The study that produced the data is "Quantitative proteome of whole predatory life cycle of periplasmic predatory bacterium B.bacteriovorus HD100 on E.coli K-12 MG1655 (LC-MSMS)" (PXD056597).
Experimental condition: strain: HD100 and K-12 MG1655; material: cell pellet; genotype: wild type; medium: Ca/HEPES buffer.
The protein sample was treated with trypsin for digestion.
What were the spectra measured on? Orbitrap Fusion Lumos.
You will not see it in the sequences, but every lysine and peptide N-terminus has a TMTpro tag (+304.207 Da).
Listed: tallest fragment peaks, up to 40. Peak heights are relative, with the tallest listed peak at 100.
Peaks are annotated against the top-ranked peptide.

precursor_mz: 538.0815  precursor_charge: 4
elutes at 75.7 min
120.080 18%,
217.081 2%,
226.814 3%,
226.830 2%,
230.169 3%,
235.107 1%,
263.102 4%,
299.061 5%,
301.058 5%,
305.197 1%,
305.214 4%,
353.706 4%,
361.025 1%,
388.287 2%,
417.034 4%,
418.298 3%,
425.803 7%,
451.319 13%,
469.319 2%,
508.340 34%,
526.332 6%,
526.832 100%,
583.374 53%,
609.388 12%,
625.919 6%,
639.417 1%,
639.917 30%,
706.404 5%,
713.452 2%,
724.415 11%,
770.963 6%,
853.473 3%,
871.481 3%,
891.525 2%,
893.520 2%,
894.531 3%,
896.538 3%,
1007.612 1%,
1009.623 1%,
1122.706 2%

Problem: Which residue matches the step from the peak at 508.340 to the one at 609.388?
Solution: A gap of 101.048 fits threonine (T), residue mass 101.048.

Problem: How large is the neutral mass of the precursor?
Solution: The expression (m/z − 1.00728) × 4 evaluates to 2148.297 Da.

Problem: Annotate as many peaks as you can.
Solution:
- 120.080: imm F
- 217.081: DT internal
- 235.107: FD-CO internal
- 263.102: FD internal
- 305.197: y3++
- 305.214: intact tag
- 353.706: y4-H2O++
- 418.298: b1+
- 425.803: b2++
- 451.319: y1+
- 469.319: b3++
- 508.340: y2+
- 526.832: b4++
- 583.374: b5++
- 609.388: y3+
- 639.917: b6++
- 706.404: y4-H2O+
- 713.452: b7++
- 724.415: y4+
- 770.963: b8++
- 853.473: y5-H2O+
- 871.481: y5+

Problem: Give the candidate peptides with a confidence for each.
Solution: LKSDILFDTGK (prob. 99%)